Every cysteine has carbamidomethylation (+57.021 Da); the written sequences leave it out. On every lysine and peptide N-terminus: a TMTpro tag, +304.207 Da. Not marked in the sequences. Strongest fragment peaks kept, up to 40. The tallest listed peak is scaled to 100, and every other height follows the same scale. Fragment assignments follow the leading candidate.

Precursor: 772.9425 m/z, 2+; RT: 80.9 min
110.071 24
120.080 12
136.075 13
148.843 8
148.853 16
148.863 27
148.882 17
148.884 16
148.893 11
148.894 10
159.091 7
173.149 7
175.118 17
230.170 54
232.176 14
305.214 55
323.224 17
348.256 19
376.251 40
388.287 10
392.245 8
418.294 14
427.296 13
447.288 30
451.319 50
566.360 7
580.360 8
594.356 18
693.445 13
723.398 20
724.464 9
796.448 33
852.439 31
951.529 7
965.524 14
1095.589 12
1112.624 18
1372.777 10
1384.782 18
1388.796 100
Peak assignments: y1 451.319; y2 580.360; y3 693.445; y5 951.529; b1 376.251; b2 447.288; b3 594.356; b4 723.398; b5 852.439; b6 965.524; a1 348.256; a3 566.360; F immonium 120.080; tag ion 305.214
Peptide call: AAFEELEK 0.99
Elemental formula: C58[13C]14H115N11[15N]4O21 | Error: -2.5 ppm | Intensity explained: 39% | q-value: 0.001 | Protein match: Golgin subfamily A member 4 (Golga4, Q91VW5) | Species: Mus musculus | Precursor neutral mass: 1543.870 Da | Residues whose order the peaks leave open: none

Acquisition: The material is from Mus musculus. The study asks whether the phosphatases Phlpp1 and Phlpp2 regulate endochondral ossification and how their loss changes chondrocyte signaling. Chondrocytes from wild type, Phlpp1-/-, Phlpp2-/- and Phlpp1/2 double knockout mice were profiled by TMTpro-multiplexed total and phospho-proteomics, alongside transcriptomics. The sample: material: chondrocytes; extract: total protein (unenriched); fraction: 11. Protease used: trypsin. The peptides were measured on Orbitrap Fusion Lumos.